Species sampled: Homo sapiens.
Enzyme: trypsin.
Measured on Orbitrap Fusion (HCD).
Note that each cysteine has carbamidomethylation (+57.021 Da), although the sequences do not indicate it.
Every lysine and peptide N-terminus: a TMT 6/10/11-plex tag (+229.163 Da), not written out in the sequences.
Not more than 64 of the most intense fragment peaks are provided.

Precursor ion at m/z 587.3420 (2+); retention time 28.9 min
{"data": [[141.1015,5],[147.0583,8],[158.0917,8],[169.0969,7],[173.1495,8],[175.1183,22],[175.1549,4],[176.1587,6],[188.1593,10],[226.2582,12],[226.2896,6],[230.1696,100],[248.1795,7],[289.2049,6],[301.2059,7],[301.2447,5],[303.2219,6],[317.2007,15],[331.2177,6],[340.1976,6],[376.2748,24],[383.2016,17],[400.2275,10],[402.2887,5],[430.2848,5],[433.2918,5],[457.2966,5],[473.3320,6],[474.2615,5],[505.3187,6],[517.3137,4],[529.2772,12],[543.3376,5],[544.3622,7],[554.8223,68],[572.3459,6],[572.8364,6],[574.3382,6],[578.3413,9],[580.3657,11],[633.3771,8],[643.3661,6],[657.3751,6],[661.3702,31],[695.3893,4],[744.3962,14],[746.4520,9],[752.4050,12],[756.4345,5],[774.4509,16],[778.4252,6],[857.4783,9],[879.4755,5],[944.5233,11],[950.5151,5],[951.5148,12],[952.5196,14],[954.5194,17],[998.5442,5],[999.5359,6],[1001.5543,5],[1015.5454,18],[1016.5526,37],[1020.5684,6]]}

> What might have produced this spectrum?
SISGSIPAGR (prob. 0.99)

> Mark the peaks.
175.12 (y1), 400.23 (y4), 744.40 (y8), 857.48 (y9), 317.20 (b1), 430.28 (b2), 517.31 (b3), 574.34 (b4), 661.37 (b5), 774.45 (b6), 158.09 (y1-NH3), 383.20 (y4-NH3), 756.43 (b6-H2O), 289.20 (a1), 402.29 (a2), 633.38 (a5), 746.45 (a6), 578.34 (precursor-H2O++), 230.17 (whole tag)